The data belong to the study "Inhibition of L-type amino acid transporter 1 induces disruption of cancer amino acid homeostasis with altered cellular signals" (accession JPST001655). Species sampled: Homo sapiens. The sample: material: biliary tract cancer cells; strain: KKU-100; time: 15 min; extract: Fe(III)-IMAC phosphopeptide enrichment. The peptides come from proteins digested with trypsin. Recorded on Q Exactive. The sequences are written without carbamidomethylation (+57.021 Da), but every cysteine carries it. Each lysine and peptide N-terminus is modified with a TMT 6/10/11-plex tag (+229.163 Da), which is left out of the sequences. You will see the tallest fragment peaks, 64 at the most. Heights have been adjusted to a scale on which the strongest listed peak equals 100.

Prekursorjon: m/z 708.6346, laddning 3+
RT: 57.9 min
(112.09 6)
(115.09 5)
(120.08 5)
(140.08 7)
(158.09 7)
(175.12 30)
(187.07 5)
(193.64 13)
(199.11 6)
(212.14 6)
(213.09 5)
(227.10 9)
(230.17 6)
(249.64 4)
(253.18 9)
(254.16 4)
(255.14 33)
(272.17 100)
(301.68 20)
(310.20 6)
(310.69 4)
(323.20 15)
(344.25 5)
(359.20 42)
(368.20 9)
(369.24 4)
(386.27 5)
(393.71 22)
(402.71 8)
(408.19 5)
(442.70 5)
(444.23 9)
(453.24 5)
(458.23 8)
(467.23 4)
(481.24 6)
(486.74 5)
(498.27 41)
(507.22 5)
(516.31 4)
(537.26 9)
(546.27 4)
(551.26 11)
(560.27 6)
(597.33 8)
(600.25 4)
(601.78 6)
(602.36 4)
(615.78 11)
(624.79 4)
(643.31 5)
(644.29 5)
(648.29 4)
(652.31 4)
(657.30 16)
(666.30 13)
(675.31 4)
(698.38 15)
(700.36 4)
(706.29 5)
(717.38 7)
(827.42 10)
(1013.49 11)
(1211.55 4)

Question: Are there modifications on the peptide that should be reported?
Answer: Yes, namely phosphorylation on S3 and phosphorylation on S5.

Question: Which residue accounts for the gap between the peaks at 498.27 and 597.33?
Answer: The gap equals 99.06 and corresponds to valine (V), which has a residue mass of 99.07.

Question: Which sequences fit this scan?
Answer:
* RFS[Phospho]DS[Phospho]EGEETVPEPR (very strong)

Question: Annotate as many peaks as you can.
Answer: imm. R-NH3 at 112.09; imm. F at 120.08; y1-NH3 at 158.09; y1 at 175.12; int(EG) at 187.07; b1++ at 193.64; int(PE-CO) at 199.11; int(PE) at 227.10; tag ion at 230.17; y4++ at 249.64; y2-H2O at 254.16; y2-NH3 at 255.14; y2 at 272.17; b3-H3PO4++ at 301.68; b4-H3PO4++ at 359.20; b1 at 386.27; b4++ at 408.19; b5-H3PO4++ at 442.70; y4-NH3 at 481.24; y4 at 498.27; b6-H3PO4++ at 507.22; b2-NH3 at 516.31; y5 at 597.33; b8-H3PO4++ at 600.25; b3-H3PO4 at 602.36; y6 at 698.38; b4-H3PO4 at 717.38; y7 at 827.42; y9 at 1013.49; y11-H3PO4 at 1211.55

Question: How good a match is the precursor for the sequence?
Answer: The error is +0.3 ppm, given a calculated m/z of 708.6344.

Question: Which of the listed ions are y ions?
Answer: y1, y2, y4, y5, y6, y7 and y9.